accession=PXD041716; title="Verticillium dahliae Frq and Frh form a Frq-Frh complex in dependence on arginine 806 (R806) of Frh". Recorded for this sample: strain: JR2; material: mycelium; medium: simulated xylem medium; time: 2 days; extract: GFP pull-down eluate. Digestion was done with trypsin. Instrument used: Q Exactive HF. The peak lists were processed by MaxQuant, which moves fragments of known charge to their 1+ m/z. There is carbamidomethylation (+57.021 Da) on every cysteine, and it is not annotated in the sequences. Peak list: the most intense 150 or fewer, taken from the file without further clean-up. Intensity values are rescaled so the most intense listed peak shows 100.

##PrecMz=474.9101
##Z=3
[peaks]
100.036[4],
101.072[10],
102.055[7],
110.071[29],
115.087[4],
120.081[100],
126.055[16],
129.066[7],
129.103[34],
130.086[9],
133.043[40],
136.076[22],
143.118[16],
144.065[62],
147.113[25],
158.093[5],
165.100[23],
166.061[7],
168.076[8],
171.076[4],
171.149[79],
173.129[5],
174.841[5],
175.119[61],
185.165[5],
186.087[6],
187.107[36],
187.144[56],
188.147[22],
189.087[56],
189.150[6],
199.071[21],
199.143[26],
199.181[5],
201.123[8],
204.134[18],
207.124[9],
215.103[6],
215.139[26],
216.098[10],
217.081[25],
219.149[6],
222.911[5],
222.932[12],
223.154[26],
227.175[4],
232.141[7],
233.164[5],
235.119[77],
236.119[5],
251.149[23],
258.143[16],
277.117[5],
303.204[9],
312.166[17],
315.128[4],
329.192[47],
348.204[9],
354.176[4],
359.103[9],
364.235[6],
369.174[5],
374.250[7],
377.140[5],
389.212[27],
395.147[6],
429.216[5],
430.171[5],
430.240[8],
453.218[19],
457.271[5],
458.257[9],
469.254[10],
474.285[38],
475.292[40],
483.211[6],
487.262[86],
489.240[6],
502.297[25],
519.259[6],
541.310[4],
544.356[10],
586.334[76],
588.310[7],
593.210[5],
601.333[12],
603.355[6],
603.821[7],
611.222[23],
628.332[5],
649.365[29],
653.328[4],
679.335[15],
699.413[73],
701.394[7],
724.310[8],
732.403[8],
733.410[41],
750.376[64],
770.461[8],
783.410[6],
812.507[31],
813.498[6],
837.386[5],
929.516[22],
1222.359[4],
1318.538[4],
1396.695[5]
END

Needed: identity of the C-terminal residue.
Arginine (R)

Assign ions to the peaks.
175.12 y1 +R, 232.14 y2 +G, 329.19 y3 +P, 165.10 y3++, 430.24 y4 +T, 487.26 y5 +G, 586.33 y6 +V, 699.41 y7 +I, 603.82 y11++, 217.08 b2 +DT, 611.22 b5 +CPH, 724.31 b6 +I, 837.39 b7 +I, 158.09 y1-NH3, 312.17 y3-NH3, 469.25 y5-H2O, 199.07 b2-H2O, 359.10 b3-H2O, 593.21 b5-H2O, 189.09 a2, 258.14 VGT internal, 348.20 PHI internal, 364.24 HII internal, 395.15 CPH internal, 110.07 H immonium, 133.04 C(cam) immonium

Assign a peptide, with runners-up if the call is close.
DTCPHIIVGTPGR (confidence 99%)

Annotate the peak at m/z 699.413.
m/z 699.413 is assigned as y7, that is, the last 7 residues (IVGTPGR), charge 1+.